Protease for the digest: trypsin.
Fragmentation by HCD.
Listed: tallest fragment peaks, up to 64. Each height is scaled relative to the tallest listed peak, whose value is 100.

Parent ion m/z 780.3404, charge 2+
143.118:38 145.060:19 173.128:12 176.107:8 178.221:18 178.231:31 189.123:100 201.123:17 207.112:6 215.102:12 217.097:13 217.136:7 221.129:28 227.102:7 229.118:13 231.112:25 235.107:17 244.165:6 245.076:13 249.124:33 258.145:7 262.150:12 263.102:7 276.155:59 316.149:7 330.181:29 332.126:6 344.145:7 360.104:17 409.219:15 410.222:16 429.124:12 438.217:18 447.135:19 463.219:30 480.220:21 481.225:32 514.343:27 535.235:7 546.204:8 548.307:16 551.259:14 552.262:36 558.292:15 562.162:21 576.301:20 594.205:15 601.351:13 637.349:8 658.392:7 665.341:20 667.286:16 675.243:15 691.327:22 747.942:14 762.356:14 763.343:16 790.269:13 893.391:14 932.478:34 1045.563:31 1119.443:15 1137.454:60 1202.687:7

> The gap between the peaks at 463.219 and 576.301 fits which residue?
The difference is 113.082, which corresponds to leucine or isoleucine (L/I), residue mass 113.084.

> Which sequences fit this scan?
FTVDLDSDEDFSGL
Probability correct: 0.99

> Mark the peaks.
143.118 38 ?
145.060 19 ?
173.128 12 ?
176.107 8 ?
178.221 18 ?
178.231 31 ?
189.123 100 y2
201.123 17 ?
207.112 6 ?
215.102 12 ?
217.097 13 ?
217.136 7 ?
221.129 28 a2
227.102 7 ?
229.118 13 ?
231.112 25 b2-H2O
235.107 17 ?
244.165 6 ?
245.076 13 ?
249.124 33 b2
258.145 7 y3-H2O
262.150 12 ?
263.102 7 ?
276.155 59 y3
316.149 7 int. TVD
330.181 29 b3-H2O
332.126 6 ?
344.145 7 int. DLD
360.104 17 int. DED
409.219 15 ?
410.222 16 ?
429.124 12 ?
438.217 18 ?
447.135 19 int. DSDE
463.219 30 b4
480.220 21 ?
481.225 32 ?
514.343 27 ?
535.235 7 ?
546.204 8 ?
548.307 16 a5
551.259 14 ?
552.262 36 ?
558.292 15 b5-H2O
562.162 21 ?
576.301 20 b5
594.205 15 ?
601.351 13 ?
637.349 8 ?
658.392 7 ?
665.341 20 ?
667.286 16 y6
675.243 15 ?
691.327 22 b6
747.942 14 ?
762.356 14 ?
763.343 16 ?
790.269 13 ?
893.391 14 b8
932.478 34 ?
1045.563 31 ?
1119.443 15 b10-H2O
1137.454 60 b10
1202.687 7 ?

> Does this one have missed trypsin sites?
Missed sites: 0.

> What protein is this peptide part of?
DNA topoisomerase 2-alpha (Top2a, Q01320), residues 1322 to 1335.

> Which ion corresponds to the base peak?
The m/z 189.123 peak is y2, meaning the last 2 residues (GL), charge 1+.